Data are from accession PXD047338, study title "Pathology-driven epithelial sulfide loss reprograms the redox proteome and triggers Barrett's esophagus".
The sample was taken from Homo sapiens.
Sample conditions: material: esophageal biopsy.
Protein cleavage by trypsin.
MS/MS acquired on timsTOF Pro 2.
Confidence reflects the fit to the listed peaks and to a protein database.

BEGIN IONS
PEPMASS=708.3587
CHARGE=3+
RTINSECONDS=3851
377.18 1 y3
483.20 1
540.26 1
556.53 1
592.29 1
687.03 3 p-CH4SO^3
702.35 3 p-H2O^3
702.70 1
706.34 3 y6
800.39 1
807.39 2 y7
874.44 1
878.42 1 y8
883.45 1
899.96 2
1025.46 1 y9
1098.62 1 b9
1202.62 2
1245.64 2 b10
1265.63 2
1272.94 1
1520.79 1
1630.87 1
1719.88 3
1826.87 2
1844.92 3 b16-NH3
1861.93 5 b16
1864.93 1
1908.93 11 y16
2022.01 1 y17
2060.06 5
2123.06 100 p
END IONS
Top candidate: TIEELRDKIM[+15.9949]ATTIDN[+0.9840]SR (prob. 0.85)
Mods: oxidation on M10 and deamidation on N16
Calculated mass: 2122.0576 Da
Matched intensity: 83%
Bonds covered: 8 of 17
Protein: Keratin, type I cytoskeletal 15 (KRT15, P19012)
Protein positions: 159-176
Taxon: Homo sapiens